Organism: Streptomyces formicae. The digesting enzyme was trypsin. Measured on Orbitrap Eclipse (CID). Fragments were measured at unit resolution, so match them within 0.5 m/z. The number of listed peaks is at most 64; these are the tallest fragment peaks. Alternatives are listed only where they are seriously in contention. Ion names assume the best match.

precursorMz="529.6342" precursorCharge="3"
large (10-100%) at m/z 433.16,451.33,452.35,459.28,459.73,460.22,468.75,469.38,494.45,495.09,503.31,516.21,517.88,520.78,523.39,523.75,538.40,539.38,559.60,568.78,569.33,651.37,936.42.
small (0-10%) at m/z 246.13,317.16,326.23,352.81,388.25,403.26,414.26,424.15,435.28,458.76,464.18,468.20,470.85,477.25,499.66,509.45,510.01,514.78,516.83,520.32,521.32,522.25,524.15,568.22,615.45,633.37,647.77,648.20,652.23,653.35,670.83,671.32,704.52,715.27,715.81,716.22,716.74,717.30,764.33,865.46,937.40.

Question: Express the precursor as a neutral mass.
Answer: (m/z − 1.00728) × 3 = 1585.881 Da.

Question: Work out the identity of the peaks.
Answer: 433.16 [b(5)++ or y(1)-H2O], 451.33 [y(1)], 452.35 [y(1) 13C], 459.73 [b(6)-H2O++], 468.75 [b(6)++], 516.21 [b(7)-H2O++], 520.78 [y(7)++], 521.32 [y(2)-NH3], 523.75 [precursor-H2O+++], 538.40 [y(2)], 539.38 [y(2) 13C], 568.78 [b(8)++], 633.37 [y(3)-H2O], 651.37 [y(3)], 652.23 [y(3) 13C], 764.33 [b(4)], 865.46 [b(5)], 936.42 [b(6)], 937.40 [b(6) 13C]

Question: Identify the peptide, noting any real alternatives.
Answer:
1) [+304.2071]-ENSETALSK[+304.2071] 99%

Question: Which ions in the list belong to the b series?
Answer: b4, b5, b6 and b8.

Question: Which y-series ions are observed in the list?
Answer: y1, y2, y3 and y7.

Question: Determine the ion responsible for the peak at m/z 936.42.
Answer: The ion at m/z 936.42 is b(6), corresponding to the first 6 residues (ENSETA), charge 1+.